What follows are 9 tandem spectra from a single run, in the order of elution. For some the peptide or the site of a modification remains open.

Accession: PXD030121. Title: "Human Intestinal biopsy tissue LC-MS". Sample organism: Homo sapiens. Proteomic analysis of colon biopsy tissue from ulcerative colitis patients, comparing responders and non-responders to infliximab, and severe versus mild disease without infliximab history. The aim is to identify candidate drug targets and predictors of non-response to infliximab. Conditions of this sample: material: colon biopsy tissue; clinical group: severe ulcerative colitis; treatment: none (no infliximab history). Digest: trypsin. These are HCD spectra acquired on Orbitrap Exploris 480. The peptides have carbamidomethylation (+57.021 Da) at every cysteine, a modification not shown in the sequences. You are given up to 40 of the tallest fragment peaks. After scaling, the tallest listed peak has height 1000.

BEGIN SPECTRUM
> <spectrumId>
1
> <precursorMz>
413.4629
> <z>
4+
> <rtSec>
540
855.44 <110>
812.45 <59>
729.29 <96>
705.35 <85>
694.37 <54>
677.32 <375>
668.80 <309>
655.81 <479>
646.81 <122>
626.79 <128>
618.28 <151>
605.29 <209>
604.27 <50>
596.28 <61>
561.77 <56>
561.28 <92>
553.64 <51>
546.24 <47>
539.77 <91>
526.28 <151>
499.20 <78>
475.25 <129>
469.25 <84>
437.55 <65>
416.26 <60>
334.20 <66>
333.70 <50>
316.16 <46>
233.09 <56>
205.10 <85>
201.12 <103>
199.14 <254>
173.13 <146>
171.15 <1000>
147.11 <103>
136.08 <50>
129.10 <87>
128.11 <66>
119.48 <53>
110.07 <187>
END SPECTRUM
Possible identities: unknown

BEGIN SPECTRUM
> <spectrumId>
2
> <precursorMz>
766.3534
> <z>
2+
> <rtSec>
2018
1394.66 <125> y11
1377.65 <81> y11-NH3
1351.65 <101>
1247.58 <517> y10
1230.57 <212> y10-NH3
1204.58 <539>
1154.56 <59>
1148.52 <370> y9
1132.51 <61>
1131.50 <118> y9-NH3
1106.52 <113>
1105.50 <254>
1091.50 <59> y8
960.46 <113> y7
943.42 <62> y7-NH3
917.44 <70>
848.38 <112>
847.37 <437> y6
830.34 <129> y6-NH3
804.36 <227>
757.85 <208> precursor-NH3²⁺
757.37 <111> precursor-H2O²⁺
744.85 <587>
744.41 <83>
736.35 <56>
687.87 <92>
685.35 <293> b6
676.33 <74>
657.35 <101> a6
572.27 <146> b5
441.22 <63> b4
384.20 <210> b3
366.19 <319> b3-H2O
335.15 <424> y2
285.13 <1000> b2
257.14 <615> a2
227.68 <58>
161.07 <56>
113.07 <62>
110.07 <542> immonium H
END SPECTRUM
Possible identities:
  HFVGMLPEK[Carbamyl]DCR (80%)

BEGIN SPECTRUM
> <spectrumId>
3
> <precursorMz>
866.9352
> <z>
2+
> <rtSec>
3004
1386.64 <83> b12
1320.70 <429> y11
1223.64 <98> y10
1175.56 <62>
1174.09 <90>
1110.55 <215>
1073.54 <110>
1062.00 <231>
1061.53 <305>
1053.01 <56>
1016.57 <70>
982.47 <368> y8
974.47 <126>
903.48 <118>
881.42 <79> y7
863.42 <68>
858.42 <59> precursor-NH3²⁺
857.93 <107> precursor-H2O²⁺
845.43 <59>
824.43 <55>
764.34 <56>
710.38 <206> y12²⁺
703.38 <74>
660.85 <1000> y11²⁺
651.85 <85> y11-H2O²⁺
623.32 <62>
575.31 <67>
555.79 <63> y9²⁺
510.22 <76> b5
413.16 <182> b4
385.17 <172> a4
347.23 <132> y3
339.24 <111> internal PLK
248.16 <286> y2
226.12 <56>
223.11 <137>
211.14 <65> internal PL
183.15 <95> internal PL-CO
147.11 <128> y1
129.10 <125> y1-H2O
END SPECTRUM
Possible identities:
  [Glu->pyro-Glu]-ESDVPLKTEEFEVTK (75%)

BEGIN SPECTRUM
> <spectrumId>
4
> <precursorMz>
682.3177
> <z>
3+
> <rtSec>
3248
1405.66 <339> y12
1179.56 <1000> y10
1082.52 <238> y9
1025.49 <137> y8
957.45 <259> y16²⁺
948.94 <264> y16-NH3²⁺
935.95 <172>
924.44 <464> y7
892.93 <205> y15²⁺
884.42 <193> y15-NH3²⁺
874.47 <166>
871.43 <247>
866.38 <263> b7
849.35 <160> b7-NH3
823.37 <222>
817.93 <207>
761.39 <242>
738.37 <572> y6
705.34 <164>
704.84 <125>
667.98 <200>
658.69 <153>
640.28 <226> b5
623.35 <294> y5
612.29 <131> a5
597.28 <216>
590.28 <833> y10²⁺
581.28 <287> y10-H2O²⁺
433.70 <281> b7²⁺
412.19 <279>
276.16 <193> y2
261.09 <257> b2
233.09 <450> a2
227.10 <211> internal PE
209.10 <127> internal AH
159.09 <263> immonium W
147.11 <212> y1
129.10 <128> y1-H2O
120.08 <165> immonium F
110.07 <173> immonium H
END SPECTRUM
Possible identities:
  MEK[Carbamyl]AHPEPGTWDSFLEK (90%)
Calculated monoisotopic mass: 2043.9360 Da
Matched intensity: 78%

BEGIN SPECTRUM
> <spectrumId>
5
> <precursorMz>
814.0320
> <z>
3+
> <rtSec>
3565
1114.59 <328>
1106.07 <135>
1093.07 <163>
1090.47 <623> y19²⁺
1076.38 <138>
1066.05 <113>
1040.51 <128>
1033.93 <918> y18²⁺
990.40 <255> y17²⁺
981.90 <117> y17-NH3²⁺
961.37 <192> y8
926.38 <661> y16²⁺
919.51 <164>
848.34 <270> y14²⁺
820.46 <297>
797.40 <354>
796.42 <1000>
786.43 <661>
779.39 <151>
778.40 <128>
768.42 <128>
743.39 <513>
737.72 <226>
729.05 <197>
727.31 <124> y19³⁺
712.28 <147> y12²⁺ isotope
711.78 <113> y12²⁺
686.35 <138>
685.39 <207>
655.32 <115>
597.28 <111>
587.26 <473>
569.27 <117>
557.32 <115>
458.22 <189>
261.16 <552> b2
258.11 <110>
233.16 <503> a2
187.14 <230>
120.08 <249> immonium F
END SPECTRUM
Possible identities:
  FLLSQGVCIPVQDCGCTHNGR, carrying a sodium ion in place of a proton (+21.982 Da) at an undetermined site (40%)

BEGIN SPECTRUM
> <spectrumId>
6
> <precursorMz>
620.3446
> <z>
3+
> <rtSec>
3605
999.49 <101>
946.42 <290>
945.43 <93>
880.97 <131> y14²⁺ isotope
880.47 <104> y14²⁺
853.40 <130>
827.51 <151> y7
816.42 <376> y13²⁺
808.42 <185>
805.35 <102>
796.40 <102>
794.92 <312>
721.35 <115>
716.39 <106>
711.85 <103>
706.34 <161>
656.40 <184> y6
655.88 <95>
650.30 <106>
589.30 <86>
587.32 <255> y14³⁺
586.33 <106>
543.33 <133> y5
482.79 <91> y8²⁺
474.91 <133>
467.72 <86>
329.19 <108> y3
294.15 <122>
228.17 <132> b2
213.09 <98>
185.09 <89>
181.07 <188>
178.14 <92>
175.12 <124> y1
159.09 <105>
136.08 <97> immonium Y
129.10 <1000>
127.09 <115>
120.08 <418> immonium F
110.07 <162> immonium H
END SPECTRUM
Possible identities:
  VKYDEFIHK[Carbamyl]ITLPGR (90%)
Calculated monoisotopic mass: 1858.0101 Da
Matched intensity: 37%

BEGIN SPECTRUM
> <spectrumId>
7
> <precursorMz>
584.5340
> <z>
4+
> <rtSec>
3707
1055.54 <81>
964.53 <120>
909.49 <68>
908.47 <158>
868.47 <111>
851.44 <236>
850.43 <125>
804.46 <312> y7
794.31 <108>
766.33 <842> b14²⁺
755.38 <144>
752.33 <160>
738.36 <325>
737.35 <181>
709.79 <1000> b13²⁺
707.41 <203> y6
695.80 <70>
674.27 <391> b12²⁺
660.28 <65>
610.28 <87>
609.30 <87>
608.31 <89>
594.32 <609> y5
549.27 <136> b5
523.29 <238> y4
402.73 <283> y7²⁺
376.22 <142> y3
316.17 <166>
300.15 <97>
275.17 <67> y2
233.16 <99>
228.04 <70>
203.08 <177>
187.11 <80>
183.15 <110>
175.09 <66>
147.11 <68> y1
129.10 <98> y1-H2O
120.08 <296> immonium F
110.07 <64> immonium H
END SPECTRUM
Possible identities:
  KGDTFSCM[Oxidation]VGHE[Dehydrated]ALPLAFTQK (50%)
  KGDTFS[Dehydrated]CM[Oxidation]VGHEALPLAFTQK (25%)
  KGDT[Dehydrated]FSCM[Oxidation]VGHEALPLAFTQK (5%)
Same sequence; the site is what is uncertain.

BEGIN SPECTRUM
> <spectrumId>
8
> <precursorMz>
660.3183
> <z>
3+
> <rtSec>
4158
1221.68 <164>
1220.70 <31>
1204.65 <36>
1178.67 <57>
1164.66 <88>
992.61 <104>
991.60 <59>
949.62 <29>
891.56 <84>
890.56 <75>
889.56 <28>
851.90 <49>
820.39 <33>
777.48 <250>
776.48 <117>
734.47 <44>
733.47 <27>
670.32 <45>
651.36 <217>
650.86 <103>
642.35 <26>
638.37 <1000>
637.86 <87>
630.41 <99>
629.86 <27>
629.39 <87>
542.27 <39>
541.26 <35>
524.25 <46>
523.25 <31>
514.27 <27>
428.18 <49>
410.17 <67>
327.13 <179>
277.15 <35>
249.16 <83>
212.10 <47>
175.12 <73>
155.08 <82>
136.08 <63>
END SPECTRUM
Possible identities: no reliable match

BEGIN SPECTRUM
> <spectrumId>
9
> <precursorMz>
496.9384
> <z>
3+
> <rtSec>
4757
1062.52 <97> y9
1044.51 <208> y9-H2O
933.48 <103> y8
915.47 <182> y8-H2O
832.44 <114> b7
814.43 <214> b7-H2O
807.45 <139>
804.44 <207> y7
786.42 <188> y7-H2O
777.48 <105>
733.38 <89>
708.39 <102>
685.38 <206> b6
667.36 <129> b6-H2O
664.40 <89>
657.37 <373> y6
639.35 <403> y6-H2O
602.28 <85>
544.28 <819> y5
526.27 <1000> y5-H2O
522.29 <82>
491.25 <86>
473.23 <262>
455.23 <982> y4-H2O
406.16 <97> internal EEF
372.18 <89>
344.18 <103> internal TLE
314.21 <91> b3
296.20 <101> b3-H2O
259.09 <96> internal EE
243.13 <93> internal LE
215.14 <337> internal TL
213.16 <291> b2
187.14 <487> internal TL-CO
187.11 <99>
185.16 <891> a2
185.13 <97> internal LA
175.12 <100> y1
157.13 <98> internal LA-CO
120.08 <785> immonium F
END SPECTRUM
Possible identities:
  LVTLEEFLAST[Dehydrated]QR (50%)
  LVTLEEFLAS[Dehydrated]TQR (35%)
Same sequence; the site is what is uncertain.